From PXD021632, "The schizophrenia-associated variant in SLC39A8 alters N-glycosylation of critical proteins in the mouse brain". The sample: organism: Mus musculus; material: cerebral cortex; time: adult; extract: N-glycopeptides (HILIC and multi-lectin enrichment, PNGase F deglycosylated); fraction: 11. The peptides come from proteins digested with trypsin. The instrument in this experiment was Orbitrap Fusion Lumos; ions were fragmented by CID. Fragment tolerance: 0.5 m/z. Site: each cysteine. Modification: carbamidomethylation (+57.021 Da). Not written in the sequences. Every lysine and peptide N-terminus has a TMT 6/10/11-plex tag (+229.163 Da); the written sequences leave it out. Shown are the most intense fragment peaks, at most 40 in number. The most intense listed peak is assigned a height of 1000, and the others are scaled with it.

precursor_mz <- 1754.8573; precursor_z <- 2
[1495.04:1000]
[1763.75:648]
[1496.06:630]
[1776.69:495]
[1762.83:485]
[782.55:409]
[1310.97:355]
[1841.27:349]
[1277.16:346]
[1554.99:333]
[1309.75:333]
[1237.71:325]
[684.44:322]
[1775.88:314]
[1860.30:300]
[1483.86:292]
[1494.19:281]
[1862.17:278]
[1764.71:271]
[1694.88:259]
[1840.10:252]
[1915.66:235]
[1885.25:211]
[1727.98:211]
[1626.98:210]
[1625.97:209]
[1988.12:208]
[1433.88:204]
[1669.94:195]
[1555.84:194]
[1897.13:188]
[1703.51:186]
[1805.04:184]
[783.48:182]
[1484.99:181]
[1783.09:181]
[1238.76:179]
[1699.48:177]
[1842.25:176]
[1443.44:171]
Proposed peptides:
  LPEN[Deamidated]TSYSDLTAFLTAASSPSEVDSFPYLR	probable
Mods: deamidation on N4 | Chemical formula: C155[13C]4H239N34[15N]O54 | Share of listed intensity explained: 36% | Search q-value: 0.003 | Observed mass: 3507.700 Da | Residues whose order the peaks leave open: L1-N4, T5-D9, L10-F13, P20-D24, S25-R30
Peak assignments: {"b4": 684.44, "y6": 782.55, "y6 isotope": 783.48, "b9": 1237.71, "b9 isotope": 1238.76, "y11": 1309.75, "b11-H2O": 1433.88, "y13": 1483.86, "y13 isotope": 1484.99, "y14": 1554.99, "y14 isotope": 1555.84, "y15": 1625.97, "y15 isotope": 1626.98, "b13": 1669.94, "b14": 1783.09, "y17": 1840.10, "y17 isotope": 1841.27}